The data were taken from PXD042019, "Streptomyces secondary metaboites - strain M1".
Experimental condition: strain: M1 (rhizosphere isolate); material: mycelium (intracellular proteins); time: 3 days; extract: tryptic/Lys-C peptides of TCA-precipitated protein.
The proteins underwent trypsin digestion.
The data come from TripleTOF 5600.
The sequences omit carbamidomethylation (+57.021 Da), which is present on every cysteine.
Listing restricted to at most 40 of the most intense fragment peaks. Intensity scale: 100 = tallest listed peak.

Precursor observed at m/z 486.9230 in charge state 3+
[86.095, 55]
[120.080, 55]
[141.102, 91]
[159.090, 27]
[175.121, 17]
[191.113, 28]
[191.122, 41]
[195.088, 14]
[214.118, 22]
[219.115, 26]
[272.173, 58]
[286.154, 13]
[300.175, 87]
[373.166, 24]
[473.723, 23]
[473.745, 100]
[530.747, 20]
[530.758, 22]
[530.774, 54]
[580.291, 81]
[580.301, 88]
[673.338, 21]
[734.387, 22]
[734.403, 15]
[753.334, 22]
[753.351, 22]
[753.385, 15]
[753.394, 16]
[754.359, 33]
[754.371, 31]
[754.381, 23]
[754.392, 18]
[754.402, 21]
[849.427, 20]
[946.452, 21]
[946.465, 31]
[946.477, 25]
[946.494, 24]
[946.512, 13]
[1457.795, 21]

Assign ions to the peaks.
y1 +R	175.121
y6	734.403
y7 +D	849.427
y8 +P	946.477
y8²⁺	473.745
y9²⁺ +N	530.758
y10²⁺ +V	580.301
y11²⁺ +W	673.338
b2 +LW	300.175
a2	272.173
immonium L/I	86.095
immonium W	159.090

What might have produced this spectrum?
LWVNPDCGLKTR
Probability: 99%

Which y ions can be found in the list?
y1, y6, y7, y8, y9, y10 and y11.

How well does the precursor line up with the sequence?
By calculation the m/z is 486.9222, which means an error of +1.5 ppm.